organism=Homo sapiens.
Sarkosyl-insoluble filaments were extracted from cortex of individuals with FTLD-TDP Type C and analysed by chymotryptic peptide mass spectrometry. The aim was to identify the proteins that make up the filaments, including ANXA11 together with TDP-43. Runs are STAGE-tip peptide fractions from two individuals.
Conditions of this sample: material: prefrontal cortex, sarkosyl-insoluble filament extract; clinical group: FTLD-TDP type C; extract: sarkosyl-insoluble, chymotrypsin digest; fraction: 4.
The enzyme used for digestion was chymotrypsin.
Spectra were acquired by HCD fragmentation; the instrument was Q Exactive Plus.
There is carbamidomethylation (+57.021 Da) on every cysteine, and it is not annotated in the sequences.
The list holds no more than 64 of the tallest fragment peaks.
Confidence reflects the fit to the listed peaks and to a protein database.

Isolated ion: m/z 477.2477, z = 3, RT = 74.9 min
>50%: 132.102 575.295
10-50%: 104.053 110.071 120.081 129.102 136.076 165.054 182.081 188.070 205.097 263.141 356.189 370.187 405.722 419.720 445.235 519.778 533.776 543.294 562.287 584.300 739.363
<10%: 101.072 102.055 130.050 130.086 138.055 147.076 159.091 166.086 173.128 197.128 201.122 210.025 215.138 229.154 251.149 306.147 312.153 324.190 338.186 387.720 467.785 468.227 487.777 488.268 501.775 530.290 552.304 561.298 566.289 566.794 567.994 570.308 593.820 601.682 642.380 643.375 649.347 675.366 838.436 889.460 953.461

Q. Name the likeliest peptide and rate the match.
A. AM(ox)IRGGHVDLTML
Conf.: 99%
Next best: nothing close

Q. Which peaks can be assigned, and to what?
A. 104.053: Imm-M | 110.071: Imm-H | 132.102: y1+ | 197.128: int. LT-H2O | 215.138: int. LT | 263.141: y2+ | 370.187: b7++ | 419.720: b8++ | 468.227: b9-H2O++ | 488.268: b4+ | 533.776: b10++ | 575.295: b11-H2O++ | 584.300: b11++ | 675.366: b7-CH4SO+ | 739.363: b7+ | 838.436: b8+ | 889.460: b9-CH4SO+ | 953.461: b9+

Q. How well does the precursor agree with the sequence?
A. Theoretical m/z 477.2479; mass error -0.3 ppm.

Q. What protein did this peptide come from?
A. Succinyl-CoA:3-ketoacid coenzyme A transferase 1, mitochondrial (OXCT1, P55809), residues 387 to 399.

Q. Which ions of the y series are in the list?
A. y1 and y2.